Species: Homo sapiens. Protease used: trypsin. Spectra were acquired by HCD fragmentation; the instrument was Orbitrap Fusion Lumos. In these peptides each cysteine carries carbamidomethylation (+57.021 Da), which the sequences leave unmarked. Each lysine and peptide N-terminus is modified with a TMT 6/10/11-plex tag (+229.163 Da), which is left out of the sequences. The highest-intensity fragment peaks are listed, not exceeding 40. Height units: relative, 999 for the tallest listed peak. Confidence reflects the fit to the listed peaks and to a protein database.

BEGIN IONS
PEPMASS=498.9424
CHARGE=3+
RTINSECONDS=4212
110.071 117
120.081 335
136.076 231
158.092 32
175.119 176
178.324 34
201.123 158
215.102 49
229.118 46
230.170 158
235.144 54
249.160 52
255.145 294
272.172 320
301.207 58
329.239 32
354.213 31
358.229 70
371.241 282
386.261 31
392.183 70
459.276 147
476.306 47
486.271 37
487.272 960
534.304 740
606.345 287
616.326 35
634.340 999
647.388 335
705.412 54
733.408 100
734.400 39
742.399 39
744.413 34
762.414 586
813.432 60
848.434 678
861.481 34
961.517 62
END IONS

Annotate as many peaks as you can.
120.081 Imm-F
136.076 Imm-Y
158.092 y1-NH3+
175.119 y1+
201.123 internal DL-CO
215.102 internal VD
229.118 internal DL
230.170 cleaved tag
255.145 y2-NH3+
272.172 y2+
301.207 b1+
354.213 y3-NH3+
358.229 b2+
371.241 y3+
392.183 internal DLY
459.276 a3+
487.272 b3+
534.304 y4+
606.345 a4+
616.326 b4-H2O+
634.340 b4+
647.388 y5+
705.412 a5+
733.408 b5+
762.414 y6+
848.434 b6+
861.481 y7+
961.517 b7+

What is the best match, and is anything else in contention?
AGEFVDLYVPR (confidence 99%)

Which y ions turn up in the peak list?
y1, y2, y3, y4, y5, y6 and y7.

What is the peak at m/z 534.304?
m/z 534.304 represents y4+, namely the last 4 residues (YVPR), charge 1+.

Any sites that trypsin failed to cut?
The peptide contains none.

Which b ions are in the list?
b1, b2, b3, b4, b5, b6 and b7.